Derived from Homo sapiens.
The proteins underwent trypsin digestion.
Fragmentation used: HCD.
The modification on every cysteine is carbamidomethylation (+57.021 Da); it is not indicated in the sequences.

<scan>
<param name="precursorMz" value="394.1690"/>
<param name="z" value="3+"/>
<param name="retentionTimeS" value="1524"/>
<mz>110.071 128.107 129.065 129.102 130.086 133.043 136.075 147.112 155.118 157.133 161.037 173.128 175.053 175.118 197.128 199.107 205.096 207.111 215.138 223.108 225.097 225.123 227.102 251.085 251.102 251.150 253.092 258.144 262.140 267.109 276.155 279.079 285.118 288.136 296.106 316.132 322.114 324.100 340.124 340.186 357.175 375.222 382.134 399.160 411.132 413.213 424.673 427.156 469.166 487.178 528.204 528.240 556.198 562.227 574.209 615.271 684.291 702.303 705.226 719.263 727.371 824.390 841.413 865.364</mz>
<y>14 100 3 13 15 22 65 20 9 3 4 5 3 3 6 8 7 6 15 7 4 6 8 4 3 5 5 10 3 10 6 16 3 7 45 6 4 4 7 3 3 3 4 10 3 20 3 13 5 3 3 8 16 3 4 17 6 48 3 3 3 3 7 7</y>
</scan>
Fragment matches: {"y1": 147.112, "y2": 276.155, "y3": 413.213, "y3++": 207.111, "y4": 528.240, "y5": 615.271, "y6": 702.303, "y7": 865.364, "b2": 316.132, "y1-H2O": 129.102, "y1-NH3": 130.086, "y2-H2O": 258.144, "y6-H2O": 684.291, "y7-NH3++": 424.673, "a1": 128.107, "a2": 288.136, "int YS-CO": 223.108, "int DH-CO": 225.097, "int YS": 251.102, "int DH": 253.092, "int HE": 267.109, "int CY-CO": 296.106, "int SDH-H2O": 322.114, "int CY": 324.100, "int SDH": 340.124, "int DHE": 382.134, "int CYS": 411.132, "int SSDH": 427.156, "int SDHE": 469.166, "H immonium": 110.071, "C(cam) immonium": 133.043, "Y immonium": 136.075}
Plausible peptides:
#1 [Acetyl]-LCYSSDHEK | high
PTMs: acetylation on the N-terminus; Formula: C49H73N13O19S; Matched intensity: 74%; From protein: Glutathione S-transferase Mu 3 (GSTM3, P21266); Position in protein: 118-126; Observed mass: 1179.485 Da